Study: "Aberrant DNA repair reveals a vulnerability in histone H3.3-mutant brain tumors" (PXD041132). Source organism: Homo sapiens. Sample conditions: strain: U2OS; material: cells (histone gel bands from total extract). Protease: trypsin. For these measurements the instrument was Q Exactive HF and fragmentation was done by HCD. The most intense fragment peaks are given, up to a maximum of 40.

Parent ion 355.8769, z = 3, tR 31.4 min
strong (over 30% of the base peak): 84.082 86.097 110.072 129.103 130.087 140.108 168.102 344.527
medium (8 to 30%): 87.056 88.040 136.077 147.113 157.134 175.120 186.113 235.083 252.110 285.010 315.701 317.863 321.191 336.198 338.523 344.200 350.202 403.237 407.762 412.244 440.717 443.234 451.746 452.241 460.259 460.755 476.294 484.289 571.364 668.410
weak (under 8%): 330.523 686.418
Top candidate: NHK[+56.0262]LRVDK 70%
Observed mass: 1064.609 Da
Assigned peaks:
ion	m/z
immonium K-NH3	84.082
immonium L/I	86.097
immonium H	110.072
y1-H2O	129.103
y1-NH3	130.087
y6++	407.762
precursor-NH3+++	350.202
y7+++	317.863
b2-NH3	235.083
a1	87.056
b2	252.110
y1	147.113
y7++	476.294
immonium D	88.040
b7-NH3++	451.746
internal LRVD	484.289
b7++	460.259
y5++	315.701